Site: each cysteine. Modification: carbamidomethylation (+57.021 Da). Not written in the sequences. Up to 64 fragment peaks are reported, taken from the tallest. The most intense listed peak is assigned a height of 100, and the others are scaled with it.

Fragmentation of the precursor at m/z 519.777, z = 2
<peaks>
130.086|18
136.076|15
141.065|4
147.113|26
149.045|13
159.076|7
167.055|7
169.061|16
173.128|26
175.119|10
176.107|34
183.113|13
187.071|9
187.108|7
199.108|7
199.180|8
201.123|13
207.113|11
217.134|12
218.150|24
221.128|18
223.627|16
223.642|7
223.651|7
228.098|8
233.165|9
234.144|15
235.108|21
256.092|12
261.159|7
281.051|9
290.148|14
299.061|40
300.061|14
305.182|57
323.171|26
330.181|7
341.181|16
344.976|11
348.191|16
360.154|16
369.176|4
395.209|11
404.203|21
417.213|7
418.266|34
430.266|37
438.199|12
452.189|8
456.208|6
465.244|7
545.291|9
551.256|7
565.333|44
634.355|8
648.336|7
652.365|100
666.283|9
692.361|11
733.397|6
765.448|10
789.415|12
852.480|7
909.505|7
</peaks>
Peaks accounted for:
mz,ion
147.11,y1+ +K
218.15,y2+ +A
305.18,y3+ +S
418.27,y4+ +L
565.33,y5+ +F
652.37,y6+ +S
765.45,y7+ +L
852.48,y8+ +S
909.51,y9+ +G
187.07,b2+ +EG
130.09,y1-NH3+
201.12,y2-NH3+
634.36,y6-H2O+
169.06,b2-H2O+
256.09,b3-H2O+
369.18,b4-H2O+
456.21,b5-H2O+
159.08,a2+
330.18,internal-LSF-H2O
348.19,internal-LSF
Best match: EGSLSFLSAK
Chance of being right: 0.99
Other candidates: none
Modified residues: none
Elemental formula: C46H75N11O16
Theoretical neutral mass: 1037.5393 Da
Bonds covered: 9 of 9
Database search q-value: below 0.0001
Protein: Aspartic proteinase oryzasin-1 (KK1_010949, A0A151TX99)
Location: 150-159

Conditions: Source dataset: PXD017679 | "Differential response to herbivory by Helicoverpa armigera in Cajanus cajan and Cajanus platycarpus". The sample analysed here came from Cajanus cajan. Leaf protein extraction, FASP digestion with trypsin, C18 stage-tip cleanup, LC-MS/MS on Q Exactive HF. Sample conditions: material: leaf. Digestion enzyme: trypsin. Measured on Q Exactive HF.